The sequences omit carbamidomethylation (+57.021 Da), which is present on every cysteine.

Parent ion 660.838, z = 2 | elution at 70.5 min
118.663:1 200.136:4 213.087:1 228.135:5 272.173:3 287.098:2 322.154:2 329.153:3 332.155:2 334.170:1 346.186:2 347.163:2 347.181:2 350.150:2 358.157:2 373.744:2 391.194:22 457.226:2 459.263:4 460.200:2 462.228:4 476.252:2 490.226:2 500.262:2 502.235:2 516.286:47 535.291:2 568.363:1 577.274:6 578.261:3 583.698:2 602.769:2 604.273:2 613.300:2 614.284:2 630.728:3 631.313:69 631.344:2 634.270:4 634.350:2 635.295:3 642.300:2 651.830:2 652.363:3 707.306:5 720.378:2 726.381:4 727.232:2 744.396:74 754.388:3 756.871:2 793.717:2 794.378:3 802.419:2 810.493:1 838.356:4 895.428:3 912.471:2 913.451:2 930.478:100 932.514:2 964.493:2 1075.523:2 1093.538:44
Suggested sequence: NLYWIDGIGGGR
Match confidence: 0.99
Modified residues: none; Chemical formula: C60H89N17O17; Explained intensity: 82%; Residues whose order the peaks leave open: N1-L2, G9-R12
Peak identities:
  346.186 y4
  459.263 y5
  516.286 y6
  631.313 y7
  744.396 y8
  930.478 y9
  1093.538 y10
  228.135 b2
  391.194 b3
  577.274 b4
  329.153 y4-NH3
  613.300 y7-H2O
  614.284 y7-NH3
  726.381 y8-H2O
  912.471 y9-H2O
  913.451 y9-NH3
  457.226 y9-NH3²⁺
  1075.523 y10-H2O
  200.136 a2
  651.830 precursor-H2O²⁺
  322.154 int YW-CO
  350.150 int YW
  578.261 int YWID

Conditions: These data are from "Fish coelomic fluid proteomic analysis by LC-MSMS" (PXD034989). Digestion enzyme: trypsin. The instrument was timsTOF Pro.